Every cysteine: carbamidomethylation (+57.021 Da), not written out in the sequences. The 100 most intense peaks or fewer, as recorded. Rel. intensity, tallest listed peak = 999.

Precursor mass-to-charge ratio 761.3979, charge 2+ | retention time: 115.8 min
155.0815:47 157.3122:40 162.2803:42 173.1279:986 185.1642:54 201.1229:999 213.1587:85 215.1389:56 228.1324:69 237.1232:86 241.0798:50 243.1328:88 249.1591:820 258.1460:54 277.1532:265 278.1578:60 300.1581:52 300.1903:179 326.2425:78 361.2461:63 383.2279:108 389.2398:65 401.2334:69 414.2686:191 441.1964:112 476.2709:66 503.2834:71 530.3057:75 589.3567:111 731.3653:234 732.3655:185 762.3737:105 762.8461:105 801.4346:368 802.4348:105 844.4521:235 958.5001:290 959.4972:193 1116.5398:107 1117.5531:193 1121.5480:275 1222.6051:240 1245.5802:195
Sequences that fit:
#1 SLVTYNLNNNLEK (99%)
Modified residues: none; Calculated monoisotopic mass: 1520.7835 Da; Precursor error: -1.5 ppm; Bonds covered: 8 of 12; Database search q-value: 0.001; Residues whose order the peaks leave open: S1-L2, L11-K13
Peak identities: 173.13 a2, 185.16 int. LV-CO, 201.12 b2, 213.16 int. LV, 215.14 int. LE-CO, 228.13 int. NL, 243.13 int. LE, 258.15 y2-H2O, 300.19 b3, 383.23 b4-H2O, 389.24 y3, 401.23 b4, 503.28 y4, 731.37 y6, 732.37 y6 isotope, 844.45 y7, 958.50 y8, 959.50 y8 isotope, 1116.54 b10-NH3, 1121.55 y9, 1222.61 y10

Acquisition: The sample: organism: Trichodesmium; material: colonies of mixed morphology; setting: open ocean surface, subtropical Atlantic; extract: SDS protein extract, tryptic digest. Protease: trypsin. Acquisition instrument: Q Exactive HF.